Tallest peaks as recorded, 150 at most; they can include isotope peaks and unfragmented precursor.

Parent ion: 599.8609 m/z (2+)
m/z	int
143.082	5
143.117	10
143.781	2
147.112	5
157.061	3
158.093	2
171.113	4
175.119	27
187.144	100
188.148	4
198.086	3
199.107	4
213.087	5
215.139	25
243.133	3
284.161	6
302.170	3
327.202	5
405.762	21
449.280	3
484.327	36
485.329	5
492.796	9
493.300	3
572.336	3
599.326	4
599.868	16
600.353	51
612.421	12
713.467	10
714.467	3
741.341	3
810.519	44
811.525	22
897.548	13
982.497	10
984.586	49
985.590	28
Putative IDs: {"TLSSPTKPIVR": "firm, 99%"}
Calculated mass: 1197.7081 Da
Share of listed intensity explained: 78%
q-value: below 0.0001
From protein: proteasome endopeptidase complex (PSMB10, F6SZ35)
Residues: 306-316
Taxon: Equus caballus
Neutral mass: 1197.707 Da
Stretches of unproven order: T1-L2, P8-V10
Ions assigned:
  187.144 a2
  984.586 y9
  810.519 y7
  484.327 y4
  985.590 y9 iso1
  175.119 y1
  215.139 b2
  811.525 y7 iso1
  405.762 y7^2+
  897.548 y8
  612.421 y5
  713.467 y6
  492.796 y9^2+
  284.161 b3-H2O
  485.329 y4 iso1
  327.202 int PTK
  188.148 a2 iso1
  199.107 int PT
  171.113 int PT-CO
  449.280 y8^2+
  493.300 y9^2+ iso1
  714.467 y6 iso1
  302.170 b3
  158.093 y1-NH3

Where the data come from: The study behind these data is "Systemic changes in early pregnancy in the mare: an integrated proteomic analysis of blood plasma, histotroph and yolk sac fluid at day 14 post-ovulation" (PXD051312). Sample organism: Equus caballus. Protein cleavage by trypsin. The fragmentation method was HCD.